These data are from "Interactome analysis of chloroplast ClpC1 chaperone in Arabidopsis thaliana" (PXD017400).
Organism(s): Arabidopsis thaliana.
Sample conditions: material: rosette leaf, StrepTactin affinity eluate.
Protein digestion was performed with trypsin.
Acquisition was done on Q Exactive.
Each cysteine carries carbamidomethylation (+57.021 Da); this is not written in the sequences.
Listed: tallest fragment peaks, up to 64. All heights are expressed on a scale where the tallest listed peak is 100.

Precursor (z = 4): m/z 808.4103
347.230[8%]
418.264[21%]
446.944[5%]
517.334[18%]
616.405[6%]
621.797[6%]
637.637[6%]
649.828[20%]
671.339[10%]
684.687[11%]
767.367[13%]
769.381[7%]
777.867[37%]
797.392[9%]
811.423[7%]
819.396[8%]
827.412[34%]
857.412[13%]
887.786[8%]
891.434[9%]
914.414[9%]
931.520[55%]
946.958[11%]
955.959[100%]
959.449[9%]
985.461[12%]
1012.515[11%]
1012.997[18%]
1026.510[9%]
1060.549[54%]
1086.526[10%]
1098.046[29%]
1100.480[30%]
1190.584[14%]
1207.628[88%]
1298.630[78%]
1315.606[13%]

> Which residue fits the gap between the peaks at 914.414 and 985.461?
The peaks are 71.047 apart, matching alanine (A) with residue mass 71.037.

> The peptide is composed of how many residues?
31 residues.

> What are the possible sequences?
GNIKEEDGAADSKPAAVQEIFESNNVVALSK
Est. probability: 99%
Close rivals: nothing close

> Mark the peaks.
y3: 347.23
y4: 418.26
y5: 517.33
y6: 616.41
b19^3: 637.64
b6: 671.34
b22^3: 767.37
b16^2: 777.87
b17^2: 827.41
b18^2: 891.43
b9: 914.41
y9: 931.52
b19-H2O^2: 946.96
b19^2: 955.96
b10: 985.46
b20^2: 1012.52
y10: 1060.55
b11: 1100.48
y11-NH3: 1190.58
y11: 1207.63
b13: 1315.61

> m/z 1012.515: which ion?
m/z: 1012.515 | Ion: b20^2 | Description: the first 20 residues (GNIKEEDGAADSKPAAVQEI), charge 2+

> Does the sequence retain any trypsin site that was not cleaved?
Uncut after K4; total 1.